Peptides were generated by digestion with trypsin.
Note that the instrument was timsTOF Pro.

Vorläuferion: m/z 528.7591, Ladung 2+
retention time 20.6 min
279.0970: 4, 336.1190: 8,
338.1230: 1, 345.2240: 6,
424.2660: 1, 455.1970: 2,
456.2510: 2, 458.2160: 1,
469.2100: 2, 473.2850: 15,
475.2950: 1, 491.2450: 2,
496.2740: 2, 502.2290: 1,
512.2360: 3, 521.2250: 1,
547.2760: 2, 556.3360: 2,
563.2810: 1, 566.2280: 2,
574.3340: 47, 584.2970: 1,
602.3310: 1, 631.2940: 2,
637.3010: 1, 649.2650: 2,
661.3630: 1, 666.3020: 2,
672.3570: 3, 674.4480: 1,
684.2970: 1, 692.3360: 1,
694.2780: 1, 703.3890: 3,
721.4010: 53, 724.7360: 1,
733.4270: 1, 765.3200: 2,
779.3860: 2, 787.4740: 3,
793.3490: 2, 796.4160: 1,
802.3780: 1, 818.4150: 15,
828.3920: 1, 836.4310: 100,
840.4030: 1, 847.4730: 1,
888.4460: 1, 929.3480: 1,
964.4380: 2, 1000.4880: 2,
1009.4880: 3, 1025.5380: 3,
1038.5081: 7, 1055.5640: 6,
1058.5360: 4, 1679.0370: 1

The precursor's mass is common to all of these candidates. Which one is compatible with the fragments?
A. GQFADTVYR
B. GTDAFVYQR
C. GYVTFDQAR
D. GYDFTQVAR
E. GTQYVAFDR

D, i.e. GYDFTQVAR. How many b and y ions does each candidate match? 0 for A, 0 for B, 1 for C, 6 for D and 0 for E.

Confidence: high, 99%
Matched peaks:
ion	m/z
y7+	836.4310
y6+	721.4010
y5+	574.3340
y4+	473.2850
y7-H2O+	818.4150
b3+	336.1190
y3+	345.2240
int YD	279.0970
y6-H2O+	703.3890
y4-NH3+	456.2510
b5-H2O+	566.2280
b7-H2O+	793.3490
y8-H2O++	491.2450
b6-H2O+	694.2780